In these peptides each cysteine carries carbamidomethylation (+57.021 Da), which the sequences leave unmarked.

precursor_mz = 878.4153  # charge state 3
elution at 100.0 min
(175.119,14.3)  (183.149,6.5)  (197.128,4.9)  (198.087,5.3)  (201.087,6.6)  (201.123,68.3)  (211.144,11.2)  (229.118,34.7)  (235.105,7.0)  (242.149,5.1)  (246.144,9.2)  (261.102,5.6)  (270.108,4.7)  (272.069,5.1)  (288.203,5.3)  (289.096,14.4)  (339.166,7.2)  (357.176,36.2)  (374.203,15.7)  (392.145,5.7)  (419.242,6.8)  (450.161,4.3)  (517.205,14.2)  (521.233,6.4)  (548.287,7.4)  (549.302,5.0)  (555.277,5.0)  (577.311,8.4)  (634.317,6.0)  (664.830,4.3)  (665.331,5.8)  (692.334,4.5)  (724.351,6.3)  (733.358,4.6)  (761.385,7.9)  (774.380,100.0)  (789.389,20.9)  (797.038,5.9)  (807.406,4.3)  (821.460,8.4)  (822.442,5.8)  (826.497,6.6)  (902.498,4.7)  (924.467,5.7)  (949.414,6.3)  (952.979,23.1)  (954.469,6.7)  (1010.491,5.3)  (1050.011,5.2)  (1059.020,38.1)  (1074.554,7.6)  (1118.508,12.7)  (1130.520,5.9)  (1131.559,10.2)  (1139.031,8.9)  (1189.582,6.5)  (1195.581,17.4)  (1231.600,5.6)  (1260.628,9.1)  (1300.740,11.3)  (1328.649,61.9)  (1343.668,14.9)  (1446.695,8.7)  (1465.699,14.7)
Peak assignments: 175.119 -> y1 +R, 288.203 -> y2 +I, 419.242 -> y3 +M, 548.287 -> y4 +E, 339.166 -> y5^2 +E, 774.380 -> y6 +P, 1118.508 -> y10, 1231.600 -> y11 +L, 1328.649 -> y12 +P, 664.830 -> y12^2, 1465.699 -> y13 +H, 733.358 -> y13^2, 924.467 -> y17^2, 952.979 -> y18^2 +G, 1010.491 -> y19^2 +D, 1059.020 -> y20^2 +P, 1139.031 -> y21^2 +C, 229.118 -> b2 +DL, 357.176 -> b3 +Q, 517.205 -> b4 +C, 724.351 -> y13-18^2, 1050.011 -> y20-18^2, 1130.520 -> y21-17^2, 201.123 -> a2, 183.149 -> int(PL-28), 211.144 -> int(PL), 242.149 -> int(LQ), 261.102 -> int(QC-28), 270.108 -> int(PDG), 289.096 -> int(QC), 555.277 -> int(PLGTAD), 665.331 -> y12^2 13C
Leading candidate: DLQCPDGPATLHPLGTADPEEMIR
Match probability: 0.99
Mods: only the fixed ones
Error: -0.8 ppm
Cleavages seen: 16 of 23
Measured neutral mass: 2632.224 Da
Stretches of unproven order: D1-L2, P8-L11, G15-D18

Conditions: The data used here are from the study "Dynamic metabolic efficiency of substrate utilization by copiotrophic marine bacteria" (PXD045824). Organisms in this study: Alteromonas macleodii and Ruegeria pomeroyi DSS-3. Recorded for this sample: strain: DSS-3; material: cells; medium: acetate. Digestion enzyme: trypsin. These spectra were measured on Orbitrap Fusion.